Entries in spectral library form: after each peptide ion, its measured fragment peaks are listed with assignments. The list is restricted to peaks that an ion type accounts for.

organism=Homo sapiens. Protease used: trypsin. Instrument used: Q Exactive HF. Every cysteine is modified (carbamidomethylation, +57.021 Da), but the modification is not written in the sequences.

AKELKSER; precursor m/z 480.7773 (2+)
175.119 | 33 y1 / 183.113 | 5 b2-NH3 / 200.139 | 27 b2 / 311.170 | 4 b3-H2O
329.181 | 16 b3 / 372.206 | 15 y6-H2O²⁺ / 381.212 | 3 y6²⁺ / 391.193 | 23 y3
436.749 | 4 y7-NH3²⁺ / 442.267 | 3 b4 / 445.258 | 23 y7²⁺ / 519.288 | 31 y4
632.373 | 54 y5 / 743.411 | 16 y6-H2O / 744.392 | 5 y6-NH3 / 761.415 | 100 y6
P(correct): 0.99

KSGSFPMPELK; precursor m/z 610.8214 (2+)
120.081 | 9 F immonium / 129.102 | 100 y1-H2O / 130.086 | 25 y1-NH3 / 147.113 | 33 y1
199.107 | 6 b2-NH3 / 227.102 | 29 int. PE / 260.196 | 42 y2 / 340.185 | 14 int. PEL
486.292 | 65 y4 / 714.381 | 33 y6 / 717.342 | 7 b7-H2O / 735.343 | 31 b7
961.440 | 9 b9 / 1005.501 | 13 y9 / 1092.528 | 25 y10
P(correct): 0.99

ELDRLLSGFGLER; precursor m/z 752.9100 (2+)
120.081 | 27 F immonium / 158.093 | 12 y1-NH3 / 171.114 | 9 int. GL / 175.120 | 68 y1
215.139 | 17 a2 / 225.125 | 8 b2-H2O / 574.335 | 85 y10²⁺ / 678.358 | 15 y6
688.390 | 41 y12²⁺ / 743.905 | 100 prec-H2O²⁺ / 765.393 | 17 y7 / 878.470 | 28 y8
991.554 | 8 y9 / 1330.703 | 12 b12
P(correct): 0.99